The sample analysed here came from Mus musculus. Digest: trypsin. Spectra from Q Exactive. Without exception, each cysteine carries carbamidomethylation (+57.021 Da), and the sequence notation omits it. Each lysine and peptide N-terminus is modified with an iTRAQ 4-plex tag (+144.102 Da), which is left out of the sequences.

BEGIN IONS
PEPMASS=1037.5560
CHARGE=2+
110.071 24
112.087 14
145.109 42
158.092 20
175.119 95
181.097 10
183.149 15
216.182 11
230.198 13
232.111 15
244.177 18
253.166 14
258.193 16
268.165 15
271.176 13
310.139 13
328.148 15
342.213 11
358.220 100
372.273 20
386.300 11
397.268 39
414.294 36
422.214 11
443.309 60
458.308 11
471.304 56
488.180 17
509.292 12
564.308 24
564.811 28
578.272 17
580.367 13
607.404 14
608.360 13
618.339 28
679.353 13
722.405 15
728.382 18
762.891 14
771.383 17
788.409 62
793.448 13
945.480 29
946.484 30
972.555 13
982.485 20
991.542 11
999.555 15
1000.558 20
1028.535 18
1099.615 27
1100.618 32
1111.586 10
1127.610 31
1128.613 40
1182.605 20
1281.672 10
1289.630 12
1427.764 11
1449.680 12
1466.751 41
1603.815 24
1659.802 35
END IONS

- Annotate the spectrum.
  110.07	Imm-H
112.09	Imm-R-NH3
145.11	whole tag
158.09	y1-NH3+
175.12	y1+
216.18	a1+
244.18	b1+
268.17	int(PIG)
358.22	b2+
422.21	int(NIHG)
443.31	a3+
471.30	b3+
578.27	y6+
580.37	a4+
608.36	b4+
722.41	b6+
771.38	y8-NH3+
788.41	y8+
793.45	b7+
982.49	y10+
1182.61	y12+
1281.67	y13+
1466.75	y16+
1603.82	y17+

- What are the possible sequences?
  #1 VNIHGGAVSLGHPIGMSGAR | secure, 99%

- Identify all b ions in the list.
  b1, b2, b3, b4, b6 and b7.